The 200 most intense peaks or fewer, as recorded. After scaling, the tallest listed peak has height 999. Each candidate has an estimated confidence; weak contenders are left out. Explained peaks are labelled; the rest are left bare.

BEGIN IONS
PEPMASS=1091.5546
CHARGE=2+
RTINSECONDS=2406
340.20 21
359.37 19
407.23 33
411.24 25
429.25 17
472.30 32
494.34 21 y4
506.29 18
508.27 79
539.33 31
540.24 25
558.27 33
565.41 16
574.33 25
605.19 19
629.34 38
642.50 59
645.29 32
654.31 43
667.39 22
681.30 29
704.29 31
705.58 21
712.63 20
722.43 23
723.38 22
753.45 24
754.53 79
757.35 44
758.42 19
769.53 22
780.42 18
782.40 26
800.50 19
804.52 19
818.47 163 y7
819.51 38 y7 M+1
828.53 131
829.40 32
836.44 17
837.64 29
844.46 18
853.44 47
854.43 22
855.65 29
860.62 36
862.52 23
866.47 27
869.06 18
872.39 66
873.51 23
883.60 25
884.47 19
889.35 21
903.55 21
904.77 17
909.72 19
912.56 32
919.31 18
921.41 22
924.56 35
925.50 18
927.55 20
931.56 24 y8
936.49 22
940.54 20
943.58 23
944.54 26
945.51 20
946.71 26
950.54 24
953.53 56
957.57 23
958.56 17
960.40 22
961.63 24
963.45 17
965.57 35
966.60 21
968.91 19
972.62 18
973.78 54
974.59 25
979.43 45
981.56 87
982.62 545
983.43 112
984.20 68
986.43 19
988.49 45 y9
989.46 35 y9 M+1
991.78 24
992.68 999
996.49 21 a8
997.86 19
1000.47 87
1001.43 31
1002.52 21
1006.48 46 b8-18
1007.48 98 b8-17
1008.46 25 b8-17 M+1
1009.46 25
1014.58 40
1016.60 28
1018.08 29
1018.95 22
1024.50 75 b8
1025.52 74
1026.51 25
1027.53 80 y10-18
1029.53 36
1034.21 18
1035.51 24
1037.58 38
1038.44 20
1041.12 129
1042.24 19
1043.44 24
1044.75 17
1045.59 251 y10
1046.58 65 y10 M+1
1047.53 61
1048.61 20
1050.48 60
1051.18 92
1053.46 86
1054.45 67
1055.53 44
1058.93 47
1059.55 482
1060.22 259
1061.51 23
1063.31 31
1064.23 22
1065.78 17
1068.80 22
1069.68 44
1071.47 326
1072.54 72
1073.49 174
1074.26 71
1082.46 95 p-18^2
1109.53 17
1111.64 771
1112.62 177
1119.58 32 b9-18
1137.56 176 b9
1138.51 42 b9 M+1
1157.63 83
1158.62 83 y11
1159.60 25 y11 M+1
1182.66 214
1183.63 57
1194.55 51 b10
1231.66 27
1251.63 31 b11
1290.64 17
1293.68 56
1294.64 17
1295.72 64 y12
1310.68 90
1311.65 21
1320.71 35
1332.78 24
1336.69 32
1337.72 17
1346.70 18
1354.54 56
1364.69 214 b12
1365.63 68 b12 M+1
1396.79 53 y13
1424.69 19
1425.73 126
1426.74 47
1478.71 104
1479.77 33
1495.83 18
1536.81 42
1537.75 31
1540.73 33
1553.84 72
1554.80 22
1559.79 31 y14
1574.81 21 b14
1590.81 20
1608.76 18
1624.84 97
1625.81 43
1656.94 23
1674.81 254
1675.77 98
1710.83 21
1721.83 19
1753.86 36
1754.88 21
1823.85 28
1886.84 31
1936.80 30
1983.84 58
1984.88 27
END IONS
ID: LYSVC[Carbamidomethyl]YTHIGGLPLNM[Oxidation]SIK (90%)
Chemical formula: C98H156N24O28S2
Calculated monoisotopic mass: 2181.0962 Da
Precursor error: -0.7 ppm
Matched intensity: 16%
Backbone bonds with an ion: 10 of 18
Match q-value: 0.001
Precursor neutral mass: 2181.095 Da
Residues the ladder does not order: L1-C5, P13-L14, M16-K19

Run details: The sample: run type: standard; material: synthetic tryptic peptide pool. Instrument = Orbitrap Fusion ETD; fragmentation = CID. Fragment tolerance: 0.5 m/z. No biological sample was used; the peptides were synthesised.